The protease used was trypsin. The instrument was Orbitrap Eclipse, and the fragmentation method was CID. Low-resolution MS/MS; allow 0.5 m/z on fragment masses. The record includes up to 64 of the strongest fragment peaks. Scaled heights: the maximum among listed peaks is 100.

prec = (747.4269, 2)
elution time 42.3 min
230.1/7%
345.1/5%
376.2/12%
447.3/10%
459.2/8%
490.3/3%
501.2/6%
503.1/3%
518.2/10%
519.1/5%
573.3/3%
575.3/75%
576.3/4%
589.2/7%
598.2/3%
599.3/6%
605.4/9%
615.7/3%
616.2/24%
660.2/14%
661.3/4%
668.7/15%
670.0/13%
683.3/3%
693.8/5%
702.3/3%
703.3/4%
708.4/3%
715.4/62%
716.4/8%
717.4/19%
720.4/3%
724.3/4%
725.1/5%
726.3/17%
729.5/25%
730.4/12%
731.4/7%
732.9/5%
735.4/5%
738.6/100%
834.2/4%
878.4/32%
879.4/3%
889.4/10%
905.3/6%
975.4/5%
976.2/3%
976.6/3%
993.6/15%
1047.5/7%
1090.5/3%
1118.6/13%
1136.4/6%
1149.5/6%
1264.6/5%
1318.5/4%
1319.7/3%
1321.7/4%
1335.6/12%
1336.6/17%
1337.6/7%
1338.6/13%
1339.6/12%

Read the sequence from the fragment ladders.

A neutral mass of 1492.839 Da follows from the precursor at m/z 747.4269 with charge 2+.

The y-ion series, read from the C-terminus, with a start of 19.018 (water plus a proton):
y1 376.2: +357.2 = K(+229.16)
y2 447.3: +71.1 = A
y3 518.2: +70.9 = A
y4 589.2: +71.0 = A
y5 660.2: +71.0 = A
y7 878.4: +218.2 = a gap that could be A + F, or A + M(+15.99), or M + S
y8 993.6: +115.2 = D
y9 1149.5: +155.9 = R
What is left from the last y ion to MH+: 344.3 = D with the terminal +229.16

b-ion ladder, read starting at the N-terminus, from a single proton (1.007):
b1 345.1: +344.1 = D with the terminal +229.16
b3 616.2: +271.1 = a gap that could be D + R
b5 834.2: +218.0 = a gap that could be A + F, or A + M(+15.99), or M + S
b6 905.3: +71.1 = A
b8 1047.5: +142.2 = a gap consistent with A + A
b9 1118.6: +71.1 = A
Taking water and the last b ion from MH+ leaves 357.2 = K(+229.16)

Putting the steps together: (tmt)-DRD<gap 218.0>AAAAK(tmt). This is not a full sequence.

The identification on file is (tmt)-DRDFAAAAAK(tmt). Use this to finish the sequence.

FA accounts for the 218.0 gap (calc. 218.106).
The peptide's calculated mass is 1492.840 Da.

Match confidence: 99%
Labelled peaks: 376.2 -> y1, 447.3 -> y2, 518.2 -> y3, 589.2 -> y4, 660.2 -> y5, 878.4 -> y7, 993.6 -> y8, 1149.5 -> y9, 575.3 -> y9^2, 345.1 -> b1, 616.2 -> b3, 834.2 -> b5, 905.3 -> b6, 1047.5 -> b8, 1118.6 -> b9, 975.4 -> y8-18, 598.2 -> b3-18, 599.3 -> b3-17, 735.4 -> a4, 738.6 -> precursor-18^2, 661.3 -> y5 iso1, 879.4 -> y7 iso1